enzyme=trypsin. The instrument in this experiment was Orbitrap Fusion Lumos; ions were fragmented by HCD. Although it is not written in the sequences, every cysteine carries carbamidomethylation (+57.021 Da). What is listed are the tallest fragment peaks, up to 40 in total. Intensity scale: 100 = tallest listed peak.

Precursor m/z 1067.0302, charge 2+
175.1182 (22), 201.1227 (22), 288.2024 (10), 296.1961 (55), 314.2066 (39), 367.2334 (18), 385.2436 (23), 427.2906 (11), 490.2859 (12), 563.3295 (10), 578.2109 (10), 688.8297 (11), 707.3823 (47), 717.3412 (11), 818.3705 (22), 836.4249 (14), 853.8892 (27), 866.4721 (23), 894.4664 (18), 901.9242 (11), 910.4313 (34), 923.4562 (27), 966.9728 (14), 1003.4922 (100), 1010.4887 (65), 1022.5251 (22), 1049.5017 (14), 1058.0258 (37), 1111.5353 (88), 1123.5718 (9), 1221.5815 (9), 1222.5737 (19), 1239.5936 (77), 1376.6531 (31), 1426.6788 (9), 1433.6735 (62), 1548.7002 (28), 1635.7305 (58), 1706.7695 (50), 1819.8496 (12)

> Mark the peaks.
1111.5353 y10
1239.5936 y11
1010.4887 y9
1433.6735 y13
1635.7305 y15
296.1961 b3-H2O
1706.7695 y16
707.3823 y6
314.2066 b3
1058.0258 parent-H2O²⁺
910.4313 y17²⁺
1376.6531 y12
1548.7002 y14
923.4562 y8
853.8892 y16²⁺
866.4721 a9
385.2436 int(SILA)
201.1227 b2
818.3705 y15²⁺
175.1182 y1
1022.5251 b10
1222.5737 y11-NH3
894.4664 b9
966.9728 y18²⁺
836.4249 y7
1819.8496 y17
688.8297 y12²⁺
901.9242 y17-NH3²⁺
427.2906 b4
717.3412 y13²⁺
288.2024 y2
563.3295 y4
1123.5718 b11
1221.5815 y11-H2O
1426.6788 b14

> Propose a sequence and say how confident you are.
ISILASDGHQTSSEGSFQIR, 0.99

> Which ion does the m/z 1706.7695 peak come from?
At m/z 1706.7695 the ion is y16, which denotes the last 16 residues (ASDGHQTSSEGSFQIR), charge 1+.

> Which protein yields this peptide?
Peptidase (CLI71_03815, A0A2A6EGU5), residues 814 to 833; number of other genes with the same peptide: 11.

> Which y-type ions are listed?
y1, y2, y4, y6, y7, y8, y9, y10, y11, y12, y13, y14, y15, y16, y17 and y18.